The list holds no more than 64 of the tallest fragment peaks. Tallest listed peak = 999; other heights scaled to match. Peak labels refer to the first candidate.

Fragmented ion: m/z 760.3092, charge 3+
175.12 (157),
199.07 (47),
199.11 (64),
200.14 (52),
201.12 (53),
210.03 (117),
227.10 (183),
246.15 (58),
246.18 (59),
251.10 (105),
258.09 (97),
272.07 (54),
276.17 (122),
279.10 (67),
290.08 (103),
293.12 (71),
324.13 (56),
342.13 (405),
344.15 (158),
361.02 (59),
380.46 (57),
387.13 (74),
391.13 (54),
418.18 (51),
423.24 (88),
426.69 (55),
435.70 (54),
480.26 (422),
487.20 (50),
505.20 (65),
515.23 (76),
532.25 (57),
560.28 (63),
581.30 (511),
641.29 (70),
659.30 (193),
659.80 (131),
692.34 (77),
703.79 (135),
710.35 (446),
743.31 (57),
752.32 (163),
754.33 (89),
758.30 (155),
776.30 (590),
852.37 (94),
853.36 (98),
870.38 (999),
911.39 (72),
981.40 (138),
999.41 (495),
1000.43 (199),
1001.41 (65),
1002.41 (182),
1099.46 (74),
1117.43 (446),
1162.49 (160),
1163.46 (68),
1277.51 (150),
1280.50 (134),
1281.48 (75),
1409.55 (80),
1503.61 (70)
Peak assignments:
| m/z | ion |
|---|---|
| 870.38 | y7 |
| 776.30 | b6 |
| 581.30 | y5 |
| 999.41 | y8 |
| 710.35 | y6 |
| 1117.43 | b9 |
| 480.26 | y4 |
| 342.13 | internal-PED |
| 227.10 | internal-PE |
| 1002.41 | b8 |
| 752.32 | y12^2+ |
| 1162.49 | y9 |
| 175.12 | y1 |
| 758.30 | b6-H2O |
| 1277.51 | y10 |
| 981.40 | y8-H2O |
| 703.79 | y11^2+ |
| 1280.50 | b10 |
| 276.17 | y2 |
| 251.10 | internal-DY-CO |
| 290.08 | internal-C(cam)E |
| 853.36 | y7-NH3 |
| 258.09 | internal-PC(cam) |
| 852.37 | y7-H2O |
| 423.24 | y3 |
| 1409.55 | b11 |
| 692.34 | y6-H2O |
| 515.23 | b4 |
| 387.13 | internal-PC(cam)E |
| 293.12 | internal-YE |
| 1503.61 | y12 |
| 279.10 | internal-DY |
| 505.20 | internal-PEDY |
| 199.11 | internal-TP |
| 743.31 | y12-H2O^2+ |
| 426.69 | y7-H2O^2+ |
| 435.70 | y7^2+ |
| 272.07 | internal-C(cam)E-H2O |
| 391.13 | internal-EC(cam)T |
Potential peptides: {"KPC(cam)EC(cam)TPEDYEC(cam)ETGFTR": "99%"}
Mods: carbamidomethylation on C3, carbamidomethylation on C5 and carbamidomethylation on C12 | Monoisotopic mass: 2277.8977 Da | Mass error: +3.6 ppm | Matched intensity: 79% | Bond coverage: 13 of 17 | Residues the ladder does not order: K1-E4, C5-T6

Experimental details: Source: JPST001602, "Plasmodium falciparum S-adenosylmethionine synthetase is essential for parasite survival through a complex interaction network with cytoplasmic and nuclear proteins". Recorded for this sample: organism: Plasmodium falciparum; strain: NF54; extract: streptavidin pull-down of biotinylated proteins; method: nanoLC-MS/MS Orbitrap Exploris 480 DDA positive mode. Protease used: trypsin. The experiment used HCD for fragmentation.